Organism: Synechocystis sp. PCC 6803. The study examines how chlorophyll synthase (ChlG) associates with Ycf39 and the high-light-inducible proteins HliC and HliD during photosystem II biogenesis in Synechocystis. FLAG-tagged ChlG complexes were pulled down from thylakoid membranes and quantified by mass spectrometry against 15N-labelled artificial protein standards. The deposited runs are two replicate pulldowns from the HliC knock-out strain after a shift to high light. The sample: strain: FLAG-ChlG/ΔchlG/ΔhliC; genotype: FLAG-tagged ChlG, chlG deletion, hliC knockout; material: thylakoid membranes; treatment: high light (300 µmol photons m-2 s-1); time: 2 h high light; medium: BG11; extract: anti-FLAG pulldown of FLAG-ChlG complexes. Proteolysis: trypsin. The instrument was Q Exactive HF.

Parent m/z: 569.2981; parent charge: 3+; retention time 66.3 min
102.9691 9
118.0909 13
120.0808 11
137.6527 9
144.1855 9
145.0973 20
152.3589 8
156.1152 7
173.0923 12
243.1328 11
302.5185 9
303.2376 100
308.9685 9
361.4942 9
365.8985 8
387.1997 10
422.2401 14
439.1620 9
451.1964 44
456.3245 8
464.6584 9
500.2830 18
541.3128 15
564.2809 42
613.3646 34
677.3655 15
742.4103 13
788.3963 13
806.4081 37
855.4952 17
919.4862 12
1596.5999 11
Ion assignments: 145.10 a2, 173.09 b2, 387.20 y3-CH4SO, 451.20 y3, 500.28 y4-CH4SO, 564.28 y4, 613.36 y5-CH4SO, 677.37 y5, 742.41 y6-CH4SO, 788.40 y6-H2O, 806.41 y6, 855.50 y7-CH4SO, 919.49 y7
Top candidate: ATGSTGQALLELLEM[Oxidation]R
Assignment confidence: highly likely, 90%
Also possible: none in contention
PTMs: oxidation on M15
Formula: C71H124N20O26S
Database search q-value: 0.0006
Species: Synechocystis sp.
Order not fixed by the main ion series: A1-T2, G3-L9, E14-R16